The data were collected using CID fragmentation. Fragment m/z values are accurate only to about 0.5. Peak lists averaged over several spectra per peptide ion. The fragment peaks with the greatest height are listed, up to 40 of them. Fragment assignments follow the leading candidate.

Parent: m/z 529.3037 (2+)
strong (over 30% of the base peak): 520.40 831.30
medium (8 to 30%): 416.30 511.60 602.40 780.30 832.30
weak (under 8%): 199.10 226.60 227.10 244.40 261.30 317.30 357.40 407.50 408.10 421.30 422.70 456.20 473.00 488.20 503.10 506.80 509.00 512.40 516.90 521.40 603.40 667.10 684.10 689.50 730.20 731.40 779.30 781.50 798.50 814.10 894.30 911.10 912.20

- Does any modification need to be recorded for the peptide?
  No reportable modification.

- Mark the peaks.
  y4 (488.20) | y5 (602.40) | y6 (730.20) | y7 (831.30) | y7^2 (416.30) | b2 (227.10) | b4 (456.20) | b6 (684.10) | b7-H2O (779.30) | b7-NH3 (780.30) | b8-NH3 (894.30) | a2 (199.10) | precursor-H2O^2 (520.40) | y5 isotope (603.40) | y7 isotope (832.30)

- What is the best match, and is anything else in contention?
  LITQNNINK
Posterior probability: 99%
Other candidates: nothing close

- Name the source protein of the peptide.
  Flagellin (fliC, P04949), residues 12 to 20.